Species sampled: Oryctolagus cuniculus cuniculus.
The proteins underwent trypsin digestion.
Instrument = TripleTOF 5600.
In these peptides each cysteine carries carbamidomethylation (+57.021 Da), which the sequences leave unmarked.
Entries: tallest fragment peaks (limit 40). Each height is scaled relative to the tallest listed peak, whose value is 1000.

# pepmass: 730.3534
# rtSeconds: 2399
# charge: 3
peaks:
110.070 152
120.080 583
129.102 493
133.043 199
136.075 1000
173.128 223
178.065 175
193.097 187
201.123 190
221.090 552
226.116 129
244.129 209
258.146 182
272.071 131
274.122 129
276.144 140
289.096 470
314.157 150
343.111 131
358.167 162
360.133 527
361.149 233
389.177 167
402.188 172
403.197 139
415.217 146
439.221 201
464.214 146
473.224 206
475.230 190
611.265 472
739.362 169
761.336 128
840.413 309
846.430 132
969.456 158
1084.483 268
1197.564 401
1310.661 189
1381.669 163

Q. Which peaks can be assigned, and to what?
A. 439.22 = y3 +YEK, 611.27 = y5 +GD, 739.36 = y6 +K, 840.41 = y7 +T, 969.46 = y8 +E, 1084.48 = y9 +D, 1197.56 = y10 +L, 1310.66 = y11 +I, 1381.67 = y12 +A, 221.09 = b2 +YG, 129.10 = y1-H2O, 258.15 = y2-H2O, 389.18 = b4-H2O, 193.10 = a2, 173.13 = SL-CO internal, 201.12 = SL internal, 244.13 = GVS internal, 274.12 = LC internal, 289.10 = CQ internal, 360.13 = CQA internal, 464.21 = KGDY internal, 133.04 = immonium C(cam), 136.08 = immonium Y

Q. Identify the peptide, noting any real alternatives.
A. {"YGVSLCQAILDETKGDYEK": "99%"}